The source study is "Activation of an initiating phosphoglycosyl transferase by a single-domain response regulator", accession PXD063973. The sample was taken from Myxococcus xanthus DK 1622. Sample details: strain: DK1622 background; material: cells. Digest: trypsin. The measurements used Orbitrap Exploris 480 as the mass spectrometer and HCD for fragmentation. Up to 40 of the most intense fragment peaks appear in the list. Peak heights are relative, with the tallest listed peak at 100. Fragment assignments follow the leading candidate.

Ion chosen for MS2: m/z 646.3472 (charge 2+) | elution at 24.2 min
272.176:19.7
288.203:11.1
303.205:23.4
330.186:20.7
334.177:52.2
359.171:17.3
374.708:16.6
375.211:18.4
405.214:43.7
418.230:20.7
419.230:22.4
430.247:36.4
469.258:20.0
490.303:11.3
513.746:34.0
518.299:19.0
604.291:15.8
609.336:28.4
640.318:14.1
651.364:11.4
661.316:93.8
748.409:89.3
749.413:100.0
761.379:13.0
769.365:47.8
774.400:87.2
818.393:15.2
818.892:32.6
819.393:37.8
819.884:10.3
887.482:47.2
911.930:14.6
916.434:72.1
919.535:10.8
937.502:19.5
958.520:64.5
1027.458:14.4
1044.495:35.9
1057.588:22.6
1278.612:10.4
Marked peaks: 303.21 = y3; 418.23 = y4; 604.29 = y6; 661.32 = y7; 774.40 = y8; 887.48 = y9; 958.52 = y10; 1057.59 = y11; 334.18 = b3; 405.21 = b4; 518.30 = b5; 490.30 = a5
Leading candidate: YAVAIIGGEN[Deamidated]GVK
Probability: 98%
PTMs: deamidation on N10 | Elemental formula: C58H94N14O19 | Matched intensity: 39% | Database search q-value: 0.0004 | Protein match: Lipoprotein (MXAN_7039, Q1CWS1) | Position in protein: 174-186 | Stretches of unproven order: Y1-A2, G8-E9, G11-K13